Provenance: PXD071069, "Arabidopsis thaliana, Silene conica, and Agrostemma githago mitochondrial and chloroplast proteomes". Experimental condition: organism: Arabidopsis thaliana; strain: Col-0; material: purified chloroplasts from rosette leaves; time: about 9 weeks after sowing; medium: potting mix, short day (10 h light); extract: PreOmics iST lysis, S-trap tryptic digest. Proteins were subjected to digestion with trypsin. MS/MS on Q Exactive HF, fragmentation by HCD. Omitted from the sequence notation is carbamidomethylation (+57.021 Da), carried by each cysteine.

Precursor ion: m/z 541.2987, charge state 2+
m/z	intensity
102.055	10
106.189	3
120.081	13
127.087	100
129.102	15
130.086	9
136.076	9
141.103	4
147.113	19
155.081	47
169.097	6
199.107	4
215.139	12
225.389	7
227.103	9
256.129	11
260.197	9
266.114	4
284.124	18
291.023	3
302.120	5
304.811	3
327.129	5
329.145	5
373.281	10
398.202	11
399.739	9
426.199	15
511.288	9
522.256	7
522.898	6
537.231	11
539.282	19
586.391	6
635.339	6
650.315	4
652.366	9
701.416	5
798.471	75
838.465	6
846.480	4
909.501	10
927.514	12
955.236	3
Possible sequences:
#1 GPEPDNVLLK | high
PTMs: none
Precursor mass error: +1.2 ppm
Explained intensity: 77%
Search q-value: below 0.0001
Assigned peaks: imm. E = 102.055 | a2 = 127.087 | y1-H2O = 129.102 | y1-NH3 = 130.086 | y1 = 147.113 | b2 = 155.081 | int PE-CO = 199.107 | int PE = 227.103 | a3 = 256.129 | y2 = 260.197 | b3-H2O = 266.114 | b3 = 284.124 | int PDN = 327.129 | int DNV = 329.145 | y3 = 373.281 | y7 2+ = 399.739 | int PDNV = 426.199 | int PDNVL = 539.282 | y5 = 586.391 | int PDNVLL = 652.366 | y6 = 701.416 | y7 = 798.471 | y8-H2O = 909.501 | y8 = 927.514